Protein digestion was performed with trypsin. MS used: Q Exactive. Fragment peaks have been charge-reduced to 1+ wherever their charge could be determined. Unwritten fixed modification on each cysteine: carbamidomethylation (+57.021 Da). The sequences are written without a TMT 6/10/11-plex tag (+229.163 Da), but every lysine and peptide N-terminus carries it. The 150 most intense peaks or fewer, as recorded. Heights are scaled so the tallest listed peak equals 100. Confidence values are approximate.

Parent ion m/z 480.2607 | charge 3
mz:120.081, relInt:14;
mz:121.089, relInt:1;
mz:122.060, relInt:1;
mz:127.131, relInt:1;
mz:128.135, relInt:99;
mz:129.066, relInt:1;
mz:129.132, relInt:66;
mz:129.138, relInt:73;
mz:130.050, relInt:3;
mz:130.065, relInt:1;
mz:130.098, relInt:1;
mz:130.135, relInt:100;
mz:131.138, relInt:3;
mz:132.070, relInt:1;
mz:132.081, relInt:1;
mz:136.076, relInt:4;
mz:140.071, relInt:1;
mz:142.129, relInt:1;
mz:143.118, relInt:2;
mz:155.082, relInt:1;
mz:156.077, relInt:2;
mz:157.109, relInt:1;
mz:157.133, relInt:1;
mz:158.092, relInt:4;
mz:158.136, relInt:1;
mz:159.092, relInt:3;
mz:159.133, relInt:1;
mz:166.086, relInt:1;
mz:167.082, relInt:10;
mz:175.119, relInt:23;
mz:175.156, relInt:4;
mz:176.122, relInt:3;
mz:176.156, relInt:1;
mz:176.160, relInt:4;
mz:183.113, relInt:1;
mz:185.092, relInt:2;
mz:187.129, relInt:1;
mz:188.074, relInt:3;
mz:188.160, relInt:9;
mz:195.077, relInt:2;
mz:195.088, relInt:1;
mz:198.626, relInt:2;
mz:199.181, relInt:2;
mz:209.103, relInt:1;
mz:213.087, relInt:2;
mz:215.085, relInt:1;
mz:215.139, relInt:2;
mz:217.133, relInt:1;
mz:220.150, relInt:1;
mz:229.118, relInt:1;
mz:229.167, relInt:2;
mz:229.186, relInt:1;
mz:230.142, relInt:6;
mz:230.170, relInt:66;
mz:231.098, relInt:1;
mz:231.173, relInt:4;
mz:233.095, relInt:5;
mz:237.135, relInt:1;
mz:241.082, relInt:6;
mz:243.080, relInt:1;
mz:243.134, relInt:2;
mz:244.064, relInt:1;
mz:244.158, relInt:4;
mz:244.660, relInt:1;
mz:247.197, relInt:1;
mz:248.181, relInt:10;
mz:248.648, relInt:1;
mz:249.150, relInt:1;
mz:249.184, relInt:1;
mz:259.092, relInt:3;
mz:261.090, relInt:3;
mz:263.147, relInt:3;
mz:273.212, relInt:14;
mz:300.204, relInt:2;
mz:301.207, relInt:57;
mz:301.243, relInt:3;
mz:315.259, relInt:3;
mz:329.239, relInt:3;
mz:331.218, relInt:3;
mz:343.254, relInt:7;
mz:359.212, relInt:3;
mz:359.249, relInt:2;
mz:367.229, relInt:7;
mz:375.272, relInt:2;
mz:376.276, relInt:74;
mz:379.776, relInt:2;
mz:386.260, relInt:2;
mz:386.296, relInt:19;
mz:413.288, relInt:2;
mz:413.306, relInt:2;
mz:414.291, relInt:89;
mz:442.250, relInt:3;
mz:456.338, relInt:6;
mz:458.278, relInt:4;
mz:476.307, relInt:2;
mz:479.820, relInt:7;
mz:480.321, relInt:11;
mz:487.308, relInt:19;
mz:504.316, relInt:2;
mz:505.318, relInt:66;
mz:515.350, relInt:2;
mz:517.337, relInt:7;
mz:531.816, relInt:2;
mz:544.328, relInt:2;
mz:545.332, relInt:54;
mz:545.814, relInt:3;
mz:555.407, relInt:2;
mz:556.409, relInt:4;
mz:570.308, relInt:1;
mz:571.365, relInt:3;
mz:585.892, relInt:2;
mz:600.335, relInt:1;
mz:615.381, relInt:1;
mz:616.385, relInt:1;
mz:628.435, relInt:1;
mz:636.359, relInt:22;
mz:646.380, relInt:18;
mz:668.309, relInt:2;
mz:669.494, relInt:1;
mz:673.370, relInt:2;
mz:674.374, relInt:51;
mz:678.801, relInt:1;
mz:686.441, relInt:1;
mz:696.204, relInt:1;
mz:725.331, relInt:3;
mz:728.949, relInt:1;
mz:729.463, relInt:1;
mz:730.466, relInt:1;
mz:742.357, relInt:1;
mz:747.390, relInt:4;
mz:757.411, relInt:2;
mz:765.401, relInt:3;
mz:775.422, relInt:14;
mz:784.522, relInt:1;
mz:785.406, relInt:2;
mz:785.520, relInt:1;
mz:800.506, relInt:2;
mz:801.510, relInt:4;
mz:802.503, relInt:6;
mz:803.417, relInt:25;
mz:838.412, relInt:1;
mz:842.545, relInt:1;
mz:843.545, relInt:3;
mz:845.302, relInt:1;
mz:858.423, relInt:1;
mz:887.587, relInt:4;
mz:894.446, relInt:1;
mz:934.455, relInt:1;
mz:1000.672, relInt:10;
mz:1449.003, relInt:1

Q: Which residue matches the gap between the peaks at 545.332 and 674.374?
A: That is a gap of 129.042, so it matches glutamate (E) (residue mass 129.043).

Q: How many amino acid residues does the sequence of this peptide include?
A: It has 8 residues.

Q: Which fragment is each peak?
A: y1 = 376.276, y2 = 505.318, y3 = 636.359, y4 = 765.401, y5 = 894.446, b1 = 301.207, b2 = 414.291, b3 = 545.332, b4 = 674.374, b5 = 803.417, b6 = 934.455, y1-17 = 359.249, y2-18 = 487.308, y2-18^2 = 244.158, y4-18 = 747.390, b5-18 = 785.406, a1 = 273.212, a2 = 386.296, a3 = 517.337, a4 = 646.380, a5 = 775.422, internal-EE-28 = 231.098, internal-ME-28 = 233.095, internal-EE-18 = 241.082, internal-ME-18 = 243.080, internal-EE = 259.092, internal-ME = 261.090, tag ion = 230.170, tag reporter = 127.131, tag reporter = 128.135, tag reporter = 129.132, tag reporter = 129.138, tag reporter = 130.135, tag reporter = 131.138, tag ion 13C = 231.173, y2-18^2 13C = 244.660

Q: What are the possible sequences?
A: AIMEEMEK (0.99)